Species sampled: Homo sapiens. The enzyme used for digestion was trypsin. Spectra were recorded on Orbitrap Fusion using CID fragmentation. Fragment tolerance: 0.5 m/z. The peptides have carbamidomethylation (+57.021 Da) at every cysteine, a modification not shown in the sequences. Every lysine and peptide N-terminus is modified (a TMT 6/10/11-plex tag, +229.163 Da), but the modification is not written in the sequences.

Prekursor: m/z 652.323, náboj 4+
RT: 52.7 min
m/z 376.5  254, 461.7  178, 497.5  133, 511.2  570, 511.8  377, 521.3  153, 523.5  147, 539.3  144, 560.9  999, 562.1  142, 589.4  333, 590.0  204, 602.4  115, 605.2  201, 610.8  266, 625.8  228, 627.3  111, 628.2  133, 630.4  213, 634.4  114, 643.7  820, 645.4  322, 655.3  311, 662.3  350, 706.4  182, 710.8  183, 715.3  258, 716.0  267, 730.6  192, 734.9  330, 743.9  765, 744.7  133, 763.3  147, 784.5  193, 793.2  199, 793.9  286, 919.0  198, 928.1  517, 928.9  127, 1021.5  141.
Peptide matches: {"TGPP[Oxidation]GPP[Oxidation]GVVGPQGPTGETGPM[Oxidation]GER": "25%", "TGPP[Oxidation]GPP[Oxidation]GVVGPQGPTGETGP[Oxidation]MGER": "10%", "something else": "65%"}
Peak assignments (best match):
y5+: 605.2
y6+: 662.3
y7+: 763.3
y14++: 715.3
y15++: 743.9
y16++: 793.2
y19++: 928.1
b5+: 655.3
b9+: 1021.5
b14++: 730.6
y16-H2O++: 784.5
a5+: 627.3